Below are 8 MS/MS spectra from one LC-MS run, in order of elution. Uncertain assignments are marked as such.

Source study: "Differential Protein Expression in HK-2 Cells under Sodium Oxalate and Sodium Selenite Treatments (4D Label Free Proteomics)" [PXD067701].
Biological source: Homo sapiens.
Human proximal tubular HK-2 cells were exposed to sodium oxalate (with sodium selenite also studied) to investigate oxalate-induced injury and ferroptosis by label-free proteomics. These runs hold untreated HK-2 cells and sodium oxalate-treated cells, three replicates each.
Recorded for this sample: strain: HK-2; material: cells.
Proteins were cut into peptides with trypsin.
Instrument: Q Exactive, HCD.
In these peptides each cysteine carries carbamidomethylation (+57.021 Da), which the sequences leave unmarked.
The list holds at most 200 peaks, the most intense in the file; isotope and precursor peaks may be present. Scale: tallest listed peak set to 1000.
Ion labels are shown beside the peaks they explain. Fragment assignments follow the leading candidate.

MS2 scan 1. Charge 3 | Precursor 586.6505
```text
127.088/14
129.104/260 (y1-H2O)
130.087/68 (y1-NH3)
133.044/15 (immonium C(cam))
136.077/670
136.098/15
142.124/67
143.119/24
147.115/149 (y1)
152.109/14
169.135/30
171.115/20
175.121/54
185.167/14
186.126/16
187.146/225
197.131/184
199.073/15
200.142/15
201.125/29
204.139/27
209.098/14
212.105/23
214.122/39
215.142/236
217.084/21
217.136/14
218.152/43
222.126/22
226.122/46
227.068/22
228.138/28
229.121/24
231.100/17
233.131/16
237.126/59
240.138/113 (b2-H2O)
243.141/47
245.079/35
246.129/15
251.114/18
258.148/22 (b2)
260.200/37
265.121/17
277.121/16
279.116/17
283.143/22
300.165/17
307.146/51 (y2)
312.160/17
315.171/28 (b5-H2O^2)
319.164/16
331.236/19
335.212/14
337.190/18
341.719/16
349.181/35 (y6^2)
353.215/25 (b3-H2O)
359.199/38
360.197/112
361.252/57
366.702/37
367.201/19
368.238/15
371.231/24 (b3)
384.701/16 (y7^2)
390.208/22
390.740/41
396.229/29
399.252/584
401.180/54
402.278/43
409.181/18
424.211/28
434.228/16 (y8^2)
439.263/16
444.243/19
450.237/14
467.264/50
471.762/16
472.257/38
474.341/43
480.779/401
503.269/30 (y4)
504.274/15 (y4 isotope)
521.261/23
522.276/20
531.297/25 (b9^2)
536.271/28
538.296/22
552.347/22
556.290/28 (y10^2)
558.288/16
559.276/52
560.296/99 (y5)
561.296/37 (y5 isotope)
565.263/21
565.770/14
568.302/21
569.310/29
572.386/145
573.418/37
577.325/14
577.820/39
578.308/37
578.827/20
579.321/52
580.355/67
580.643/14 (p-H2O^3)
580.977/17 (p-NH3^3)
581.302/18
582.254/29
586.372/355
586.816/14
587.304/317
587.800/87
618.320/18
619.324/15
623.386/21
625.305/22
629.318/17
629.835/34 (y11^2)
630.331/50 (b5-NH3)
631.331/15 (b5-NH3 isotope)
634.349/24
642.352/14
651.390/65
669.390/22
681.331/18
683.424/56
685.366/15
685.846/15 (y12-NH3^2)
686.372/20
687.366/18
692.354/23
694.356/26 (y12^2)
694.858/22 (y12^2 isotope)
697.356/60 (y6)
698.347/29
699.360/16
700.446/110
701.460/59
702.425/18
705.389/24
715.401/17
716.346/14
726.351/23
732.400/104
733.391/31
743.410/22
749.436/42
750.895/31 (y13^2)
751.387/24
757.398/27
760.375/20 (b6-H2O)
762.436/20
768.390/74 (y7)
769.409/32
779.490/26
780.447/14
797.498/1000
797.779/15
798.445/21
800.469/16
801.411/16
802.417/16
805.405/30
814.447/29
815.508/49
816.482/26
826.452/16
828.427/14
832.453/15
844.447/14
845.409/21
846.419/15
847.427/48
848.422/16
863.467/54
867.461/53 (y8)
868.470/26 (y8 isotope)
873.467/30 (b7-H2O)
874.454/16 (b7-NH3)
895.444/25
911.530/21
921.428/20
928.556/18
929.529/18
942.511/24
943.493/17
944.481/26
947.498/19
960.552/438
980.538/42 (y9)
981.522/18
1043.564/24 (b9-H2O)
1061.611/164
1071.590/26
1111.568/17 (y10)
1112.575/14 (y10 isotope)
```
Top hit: EKLEFMLVAHGPVCK
Estimated confidence: 90%
Elemental formula: C79H128N20O21S2 | Theoretical neutral mass: 1756.9004 Da | Backbone bonds with an ion: 12 of 14

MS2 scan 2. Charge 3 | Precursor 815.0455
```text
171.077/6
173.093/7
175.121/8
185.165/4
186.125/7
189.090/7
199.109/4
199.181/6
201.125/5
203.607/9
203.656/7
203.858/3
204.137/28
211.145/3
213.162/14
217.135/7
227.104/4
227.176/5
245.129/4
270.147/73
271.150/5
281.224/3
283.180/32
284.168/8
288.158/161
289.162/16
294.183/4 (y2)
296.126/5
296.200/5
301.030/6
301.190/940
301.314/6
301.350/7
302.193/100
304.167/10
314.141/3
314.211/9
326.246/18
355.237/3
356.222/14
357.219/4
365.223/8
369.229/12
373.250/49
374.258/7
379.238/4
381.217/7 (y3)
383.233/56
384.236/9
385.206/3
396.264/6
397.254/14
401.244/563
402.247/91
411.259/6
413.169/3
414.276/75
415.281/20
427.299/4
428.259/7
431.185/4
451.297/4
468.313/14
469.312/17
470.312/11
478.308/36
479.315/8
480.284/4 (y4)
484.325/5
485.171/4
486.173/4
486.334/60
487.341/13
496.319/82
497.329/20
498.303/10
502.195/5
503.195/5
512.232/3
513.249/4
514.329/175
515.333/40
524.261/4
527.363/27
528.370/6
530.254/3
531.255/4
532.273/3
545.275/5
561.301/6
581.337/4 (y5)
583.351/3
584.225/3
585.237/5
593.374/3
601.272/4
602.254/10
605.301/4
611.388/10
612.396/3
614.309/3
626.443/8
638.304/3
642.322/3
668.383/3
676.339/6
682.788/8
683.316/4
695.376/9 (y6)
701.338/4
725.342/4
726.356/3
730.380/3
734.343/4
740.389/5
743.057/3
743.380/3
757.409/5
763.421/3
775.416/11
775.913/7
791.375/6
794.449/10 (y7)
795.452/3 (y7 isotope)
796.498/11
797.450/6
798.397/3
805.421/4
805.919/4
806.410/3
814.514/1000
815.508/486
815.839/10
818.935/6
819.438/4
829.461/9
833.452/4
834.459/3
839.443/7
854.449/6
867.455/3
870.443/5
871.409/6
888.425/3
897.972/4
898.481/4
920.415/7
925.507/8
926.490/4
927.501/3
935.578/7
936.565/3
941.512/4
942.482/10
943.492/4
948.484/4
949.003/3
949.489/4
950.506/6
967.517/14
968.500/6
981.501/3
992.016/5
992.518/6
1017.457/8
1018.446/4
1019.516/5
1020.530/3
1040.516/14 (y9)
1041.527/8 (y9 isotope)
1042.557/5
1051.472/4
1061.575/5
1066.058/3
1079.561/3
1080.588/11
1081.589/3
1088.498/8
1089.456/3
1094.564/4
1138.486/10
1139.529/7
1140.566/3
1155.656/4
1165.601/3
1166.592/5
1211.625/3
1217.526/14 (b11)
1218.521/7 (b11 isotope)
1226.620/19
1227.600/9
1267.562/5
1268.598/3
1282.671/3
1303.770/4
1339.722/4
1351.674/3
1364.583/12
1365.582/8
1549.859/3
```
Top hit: GSEHLNSYEAEWDMVNTVSFK
Estimated confidence: 60%
Competing matches: other (confidence 40%)

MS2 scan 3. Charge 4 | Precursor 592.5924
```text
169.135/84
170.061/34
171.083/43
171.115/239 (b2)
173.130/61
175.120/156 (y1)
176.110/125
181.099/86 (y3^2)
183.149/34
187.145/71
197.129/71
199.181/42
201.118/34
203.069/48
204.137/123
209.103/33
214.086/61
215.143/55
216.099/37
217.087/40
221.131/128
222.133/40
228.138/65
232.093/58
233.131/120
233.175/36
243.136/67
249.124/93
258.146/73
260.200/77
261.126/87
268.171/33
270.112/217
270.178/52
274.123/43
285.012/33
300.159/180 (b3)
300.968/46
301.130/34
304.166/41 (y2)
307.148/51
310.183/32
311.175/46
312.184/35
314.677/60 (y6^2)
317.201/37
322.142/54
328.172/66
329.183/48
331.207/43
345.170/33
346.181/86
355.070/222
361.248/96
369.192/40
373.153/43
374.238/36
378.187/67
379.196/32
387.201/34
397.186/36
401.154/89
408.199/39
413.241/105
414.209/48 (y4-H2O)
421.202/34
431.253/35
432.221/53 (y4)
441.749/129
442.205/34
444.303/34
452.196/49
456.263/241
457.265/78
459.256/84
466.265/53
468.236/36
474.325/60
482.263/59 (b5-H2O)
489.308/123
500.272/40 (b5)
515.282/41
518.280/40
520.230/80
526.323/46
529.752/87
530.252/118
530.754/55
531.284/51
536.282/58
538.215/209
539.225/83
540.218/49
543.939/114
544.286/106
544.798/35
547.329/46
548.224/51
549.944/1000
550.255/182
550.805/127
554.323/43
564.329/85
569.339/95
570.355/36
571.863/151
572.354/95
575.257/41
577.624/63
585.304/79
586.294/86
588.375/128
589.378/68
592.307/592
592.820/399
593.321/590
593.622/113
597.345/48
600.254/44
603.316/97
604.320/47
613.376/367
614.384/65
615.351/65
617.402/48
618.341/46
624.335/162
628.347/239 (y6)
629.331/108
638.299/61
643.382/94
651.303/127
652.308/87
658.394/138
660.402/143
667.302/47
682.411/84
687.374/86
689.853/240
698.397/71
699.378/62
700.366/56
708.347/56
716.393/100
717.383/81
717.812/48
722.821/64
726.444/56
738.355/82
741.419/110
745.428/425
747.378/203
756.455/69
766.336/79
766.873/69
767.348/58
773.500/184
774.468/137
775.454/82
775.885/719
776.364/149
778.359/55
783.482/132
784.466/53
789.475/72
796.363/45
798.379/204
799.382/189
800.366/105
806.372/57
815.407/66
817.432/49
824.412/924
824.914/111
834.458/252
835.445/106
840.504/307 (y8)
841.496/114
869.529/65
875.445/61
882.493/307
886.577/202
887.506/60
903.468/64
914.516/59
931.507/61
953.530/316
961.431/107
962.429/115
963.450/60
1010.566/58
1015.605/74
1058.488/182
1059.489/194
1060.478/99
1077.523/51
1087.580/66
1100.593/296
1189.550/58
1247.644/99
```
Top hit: GLESLPPLRPQQNPVLPVAGER
Estimated confidence: 90%
Elemental formula: C105H175N31O31 | Theoretical neutral mass: 2366.3070 Da | Backbone bonds with an ion: 9 of 21

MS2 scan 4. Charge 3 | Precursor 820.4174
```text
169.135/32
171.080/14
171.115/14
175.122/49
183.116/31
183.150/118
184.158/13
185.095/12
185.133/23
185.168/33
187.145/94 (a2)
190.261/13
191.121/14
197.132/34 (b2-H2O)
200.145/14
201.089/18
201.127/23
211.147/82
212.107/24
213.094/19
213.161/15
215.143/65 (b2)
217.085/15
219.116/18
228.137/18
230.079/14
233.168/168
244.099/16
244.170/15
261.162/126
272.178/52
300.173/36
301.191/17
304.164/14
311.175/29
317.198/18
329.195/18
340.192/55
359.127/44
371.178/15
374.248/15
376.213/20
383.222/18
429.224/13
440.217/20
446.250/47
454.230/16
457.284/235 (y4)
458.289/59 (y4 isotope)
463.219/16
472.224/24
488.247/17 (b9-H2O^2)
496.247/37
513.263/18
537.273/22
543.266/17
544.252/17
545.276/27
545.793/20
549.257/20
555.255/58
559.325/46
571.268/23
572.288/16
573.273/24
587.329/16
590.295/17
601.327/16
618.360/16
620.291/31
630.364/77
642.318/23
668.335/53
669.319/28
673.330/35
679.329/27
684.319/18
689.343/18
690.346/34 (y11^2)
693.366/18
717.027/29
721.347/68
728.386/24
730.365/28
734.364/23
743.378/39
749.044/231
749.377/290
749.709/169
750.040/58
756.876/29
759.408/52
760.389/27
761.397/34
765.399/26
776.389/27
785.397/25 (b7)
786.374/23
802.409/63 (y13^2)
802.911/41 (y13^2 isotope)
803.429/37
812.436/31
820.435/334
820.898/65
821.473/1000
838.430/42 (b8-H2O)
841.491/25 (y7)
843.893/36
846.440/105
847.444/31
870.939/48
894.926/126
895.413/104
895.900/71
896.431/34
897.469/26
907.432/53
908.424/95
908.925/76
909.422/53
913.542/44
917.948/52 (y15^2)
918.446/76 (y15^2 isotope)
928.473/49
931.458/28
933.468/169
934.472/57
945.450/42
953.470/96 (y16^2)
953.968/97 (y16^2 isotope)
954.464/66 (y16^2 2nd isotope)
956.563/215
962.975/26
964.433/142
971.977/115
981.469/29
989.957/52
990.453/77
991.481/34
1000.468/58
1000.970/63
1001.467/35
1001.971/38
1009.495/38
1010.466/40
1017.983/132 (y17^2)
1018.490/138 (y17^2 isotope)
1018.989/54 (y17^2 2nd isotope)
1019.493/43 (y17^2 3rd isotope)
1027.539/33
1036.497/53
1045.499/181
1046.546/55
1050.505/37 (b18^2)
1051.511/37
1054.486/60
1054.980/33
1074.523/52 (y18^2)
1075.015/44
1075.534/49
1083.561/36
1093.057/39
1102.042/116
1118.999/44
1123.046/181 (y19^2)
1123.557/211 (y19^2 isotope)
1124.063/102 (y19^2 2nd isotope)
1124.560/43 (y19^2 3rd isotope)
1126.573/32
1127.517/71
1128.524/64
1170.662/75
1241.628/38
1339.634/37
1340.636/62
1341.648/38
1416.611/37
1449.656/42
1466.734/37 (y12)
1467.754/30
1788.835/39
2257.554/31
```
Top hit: LTPLEACAHSFFDELRDPNVK
Estimated confidence: 99%
Elemental formula: C109H167N29O34S | Theoretical neutral mass: 2458.1951 Da | Backbone bonds with an ion: 12 of 20
Further peaks fit a co-eluting peptide: AKVDEFPLCGHMVSDEYEQLSSEALEAAR, 4+, precursor 821.14. Ions: y1 175.122, y3 317.198, y5 559.325, y6 630.364, y7 759.408, y8 846.440, y9 933.468

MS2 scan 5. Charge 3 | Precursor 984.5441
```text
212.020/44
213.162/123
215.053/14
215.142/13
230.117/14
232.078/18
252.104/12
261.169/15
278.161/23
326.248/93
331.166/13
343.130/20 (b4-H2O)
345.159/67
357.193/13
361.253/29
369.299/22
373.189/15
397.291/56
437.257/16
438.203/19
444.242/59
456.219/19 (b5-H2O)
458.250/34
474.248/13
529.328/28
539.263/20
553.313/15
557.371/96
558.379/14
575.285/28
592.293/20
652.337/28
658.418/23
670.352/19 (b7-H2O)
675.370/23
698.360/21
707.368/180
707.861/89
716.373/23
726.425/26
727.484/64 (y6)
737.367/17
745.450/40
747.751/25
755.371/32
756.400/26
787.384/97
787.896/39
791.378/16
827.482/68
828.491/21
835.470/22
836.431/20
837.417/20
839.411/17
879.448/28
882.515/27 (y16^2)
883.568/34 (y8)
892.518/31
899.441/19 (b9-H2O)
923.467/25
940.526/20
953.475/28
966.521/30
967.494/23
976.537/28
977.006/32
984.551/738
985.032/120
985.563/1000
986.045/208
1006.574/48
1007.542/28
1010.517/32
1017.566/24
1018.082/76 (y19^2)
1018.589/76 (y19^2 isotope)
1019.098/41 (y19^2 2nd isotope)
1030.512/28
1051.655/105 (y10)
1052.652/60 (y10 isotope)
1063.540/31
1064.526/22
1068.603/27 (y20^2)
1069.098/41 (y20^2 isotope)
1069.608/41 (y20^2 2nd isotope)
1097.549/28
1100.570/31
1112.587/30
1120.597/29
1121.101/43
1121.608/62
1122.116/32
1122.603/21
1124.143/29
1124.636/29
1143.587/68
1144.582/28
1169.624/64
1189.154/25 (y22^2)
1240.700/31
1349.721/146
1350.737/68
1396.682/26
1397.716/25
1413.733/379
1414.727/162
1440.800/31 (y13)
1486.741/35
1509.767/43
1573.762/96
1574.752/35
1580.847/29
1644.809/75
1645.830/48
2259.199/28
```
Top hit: DGSTLTLQTPSSPILCTQPAGVPEILKK
Estimated confidence: 90%
Elemental formula: C129H219N33O43S | Theoretical neutral mass: 2950.5685 Da | Backbone bonds with an ion: 8 of 27

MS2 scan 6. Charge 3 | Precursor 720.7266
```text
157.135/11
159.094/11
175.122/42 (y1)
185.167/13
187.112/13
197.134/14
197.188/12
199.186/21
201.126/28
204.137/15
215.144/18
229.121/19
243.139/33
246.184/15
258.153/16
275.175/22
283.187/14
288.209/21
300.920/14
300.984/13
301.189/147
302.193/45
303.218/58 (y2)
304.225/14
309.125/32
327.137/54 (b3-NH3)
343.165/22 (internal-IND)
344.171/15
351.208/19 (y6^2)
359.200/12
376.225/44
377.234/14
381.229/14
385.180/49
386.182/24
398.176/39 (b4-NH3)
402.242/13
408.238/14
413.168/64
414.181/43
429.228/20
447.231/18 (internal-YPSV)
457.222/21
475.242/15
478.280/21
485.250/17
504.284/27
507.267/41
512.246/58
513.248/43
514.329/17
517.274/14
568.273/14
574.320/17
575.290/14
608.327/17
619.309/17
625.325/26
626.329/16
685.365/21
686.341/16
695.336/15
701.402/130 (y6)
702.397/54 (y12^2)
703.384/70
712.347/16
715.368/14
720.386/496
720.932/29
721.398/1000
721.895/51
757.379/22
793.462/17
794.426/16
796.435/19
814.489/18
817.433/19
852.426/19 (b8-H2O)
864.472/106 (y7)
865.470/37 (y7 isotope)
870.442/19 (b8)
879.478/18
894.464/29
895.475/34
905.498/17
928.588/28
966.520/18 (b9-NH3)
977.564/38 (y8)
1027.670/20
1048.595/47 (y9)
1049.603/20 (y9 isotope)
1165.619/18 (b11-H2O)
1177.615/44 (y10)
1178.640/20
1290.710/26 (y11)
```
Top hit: QSQAINDLLEAIYPSVDKR
Estimated confidence: 90%
Elemental formula: C94H154N26O32 | Theoretical neutral mass: 2159.1222 Da | Backbone bonds with an ion: 9 of 18

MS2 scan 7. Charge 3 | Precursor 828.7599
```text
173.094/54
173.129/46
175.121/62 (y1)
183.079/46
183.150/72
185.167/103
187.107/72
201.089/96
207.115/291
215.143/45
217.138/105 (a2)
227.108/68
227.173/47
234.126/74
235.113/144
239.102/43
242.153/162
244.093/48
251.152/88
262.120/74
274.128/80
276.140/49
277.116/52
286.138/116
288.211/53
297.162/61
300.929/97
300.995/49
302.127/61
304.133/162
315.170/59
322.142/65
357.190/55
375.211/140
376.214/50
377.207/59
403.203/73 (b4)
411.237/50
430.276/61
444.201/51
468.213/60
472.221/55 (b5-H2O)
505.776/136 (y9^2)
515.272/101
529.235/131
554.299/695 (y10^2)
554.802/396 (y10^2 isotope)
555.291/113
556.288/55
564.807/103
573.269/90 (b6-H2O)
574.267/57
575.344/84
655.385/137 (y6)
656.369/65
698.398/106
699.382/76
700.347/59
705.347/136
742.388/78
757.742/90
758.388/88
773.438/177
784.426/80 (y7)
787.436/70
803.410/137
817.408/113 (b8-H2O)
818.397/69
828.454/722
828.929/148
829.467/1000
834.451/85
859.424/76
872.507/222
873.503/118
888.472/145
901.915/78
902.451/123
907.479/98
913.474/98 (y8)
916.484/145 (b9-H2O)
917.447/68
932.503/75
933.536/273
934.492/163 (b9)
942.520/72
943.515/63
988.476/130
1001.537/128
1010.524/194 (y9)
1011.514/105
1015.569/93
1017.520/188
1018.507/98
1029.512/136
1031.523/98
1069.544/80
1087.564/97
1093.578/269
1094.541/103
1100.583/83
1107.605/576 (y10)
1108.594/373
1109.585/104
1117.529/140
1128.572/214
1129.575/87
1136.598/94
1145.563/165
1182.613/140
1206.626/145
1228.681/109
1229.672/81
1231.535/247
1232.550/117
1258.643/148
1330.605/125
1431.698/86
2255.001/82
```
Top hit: MLSASTMLVQWEPPEEPNGLVR
Estimated confidence: 90%
Elemental formula: C109H174N28O34S2 | Theoretical neutral mass: 2483.2189 Da | Backbone bonds with an ion: 8 of 21

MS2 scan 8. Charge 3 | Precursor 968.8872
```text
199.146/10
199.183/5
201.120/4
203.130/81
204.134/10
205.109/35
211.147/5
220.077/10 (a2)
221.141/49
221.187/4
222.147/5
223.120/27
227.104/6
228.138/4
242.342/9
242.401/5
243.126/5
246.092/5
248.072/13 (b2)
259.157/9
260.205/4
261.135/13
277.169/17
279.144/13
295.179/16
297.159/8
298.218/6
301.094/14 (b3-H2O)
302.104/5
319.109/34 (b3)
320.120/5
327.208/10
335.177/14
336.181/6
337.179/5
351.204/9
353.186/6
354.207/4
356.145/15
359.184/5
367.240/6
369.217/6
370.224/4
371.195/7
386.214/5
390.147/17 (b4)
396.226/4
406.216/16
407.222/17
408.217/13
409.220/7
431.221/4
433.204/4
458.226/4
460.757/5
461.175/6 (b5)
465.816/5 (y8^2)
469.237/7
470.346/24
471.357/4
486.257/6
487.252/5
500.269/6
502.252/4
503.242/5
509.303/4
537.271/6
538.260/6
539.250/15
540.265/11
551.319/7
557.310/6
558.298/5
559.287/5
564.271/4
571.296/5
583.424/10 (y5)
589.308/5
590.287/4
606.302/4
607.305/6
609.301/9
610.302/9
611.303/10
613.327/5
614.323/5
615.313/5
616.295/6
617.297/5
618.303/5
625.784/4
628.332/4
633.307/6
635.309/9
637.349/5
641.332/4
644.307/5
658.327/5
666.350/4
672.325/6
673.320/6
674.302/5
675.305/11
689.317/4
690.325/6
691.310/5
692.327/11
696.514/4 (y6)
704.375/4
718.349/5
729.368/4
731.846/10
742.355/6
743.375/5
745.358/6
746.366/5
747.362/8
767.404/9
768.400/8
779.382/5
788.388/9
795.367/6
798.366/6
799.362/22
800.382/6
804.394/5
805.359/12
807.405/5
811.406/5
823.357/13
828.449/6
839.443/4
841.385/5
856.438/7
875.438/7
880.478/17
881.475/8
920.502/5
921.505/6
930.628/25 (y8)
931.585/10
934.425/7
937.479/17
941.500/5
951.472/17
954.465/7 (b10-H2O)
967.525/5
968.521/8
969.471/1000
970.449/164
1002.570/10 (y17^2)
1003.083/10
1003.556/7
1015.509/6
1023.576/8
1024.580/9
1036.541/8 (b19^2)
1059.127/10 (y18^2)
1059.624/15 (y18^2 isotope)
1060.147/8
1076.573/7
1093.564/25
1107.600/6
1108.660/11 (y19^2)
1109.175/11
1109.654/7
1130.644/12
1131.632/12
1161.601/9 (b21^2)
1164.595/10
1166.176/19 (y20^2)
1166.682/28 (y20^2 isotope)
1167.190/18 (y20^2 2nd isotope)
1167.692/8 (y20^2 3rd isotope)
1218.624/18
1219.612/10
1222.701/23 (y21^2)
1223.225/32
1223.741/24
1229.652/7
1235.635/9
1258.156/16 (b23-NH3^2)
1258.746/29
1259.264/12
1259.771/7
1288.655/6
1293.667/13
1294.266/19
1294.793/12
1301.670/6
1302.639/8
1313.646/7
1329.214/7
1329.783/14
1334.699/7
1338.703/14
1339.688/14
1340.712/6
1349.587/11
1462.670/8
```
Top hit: CSAAALDVLANVYRDELLPHILPLLK
Estimated confidence: 90%
Elemental formula: C132H218N34O37S | Theoretical neutral mass: 2903.5943 Da | Backbone bonds with an ion: 12 of 25